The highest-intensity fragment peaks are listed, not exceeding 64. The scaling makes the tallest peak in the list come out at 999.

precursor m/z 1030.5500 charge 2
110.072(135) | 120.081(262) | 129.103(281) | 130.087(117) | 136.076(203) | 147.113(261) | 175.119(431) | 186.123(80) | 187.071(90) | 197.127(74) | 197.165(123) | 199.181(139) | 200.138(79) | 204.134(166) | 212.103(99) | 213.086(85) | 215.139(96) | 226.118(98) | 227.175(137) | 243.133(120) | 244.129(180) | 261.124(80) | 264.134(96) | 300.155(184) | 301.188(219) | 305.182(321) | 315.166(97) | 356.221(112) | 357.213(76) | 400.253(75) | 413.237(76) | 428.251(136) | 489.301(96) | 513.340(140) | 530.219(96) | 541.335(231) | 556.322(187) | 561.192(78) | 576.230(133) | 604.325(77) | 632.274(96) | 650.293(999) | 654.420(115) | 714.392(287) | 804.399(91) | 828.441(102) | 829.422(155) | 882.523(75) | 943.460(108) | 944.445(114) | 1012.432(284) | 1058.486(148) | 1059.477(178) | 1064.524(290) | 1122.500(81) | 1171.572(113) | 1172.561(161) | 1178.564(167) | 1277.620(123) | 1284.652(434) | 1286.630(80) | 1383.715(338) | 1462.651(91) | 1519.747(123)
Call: KDALLIEVNPYAEDAITGK
Estimated probability: 0.55
Lower-ranked matches: KDALLIEVNPYAEDALTGK, 0.40
The I/L forms fit the peaks equally well.
Fragment matches (best match): 129.10 is y(1)-H2O, 130.09 is y(1)-NH3, 136.08 is imm. Y, 147.11 is y(1), 186.12 is y(2)-H2O, 204.13 is y(2), 226.12 is b(2)-H2O, 244.13 is b(2), 300.16 is internal DAL, 305.18 is y(3), 315.17 is b(3), 400.25 is y(4)-H2O, 413.24 is internal DALL, 428.25 is b(4), 489.30 is y(5), 513.34 is a(5), 541.34 is b(5), 576.23 is internal PYAED, 604.33 is y(6), 654.42 is b(6), 804.40 is y(8), 882.52 is b(8), 1064.52 is y(10), 1178.56 is y(11), 1277.62 is y(12), 1519.75 is y(14)

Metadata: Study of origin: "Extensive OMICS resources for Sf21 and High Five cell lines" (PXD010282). The study covers Spodoptera frugiperda and Trichoplusia ni. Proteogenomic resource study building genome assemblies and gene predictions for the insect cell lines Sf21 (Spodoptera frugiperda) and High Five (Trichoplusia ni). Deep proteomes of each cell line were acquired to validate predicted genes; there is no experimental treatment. The sample: strain: Sf21; material: cells; extract: tryptic peptides, high pH reversed-phase prefractionated; method: MaxQuant Andromeda peak list, HCD FTMS. Proteolytic enzyme: trypsin. The software merged each recognised isotope cluster into one peak at charge 1.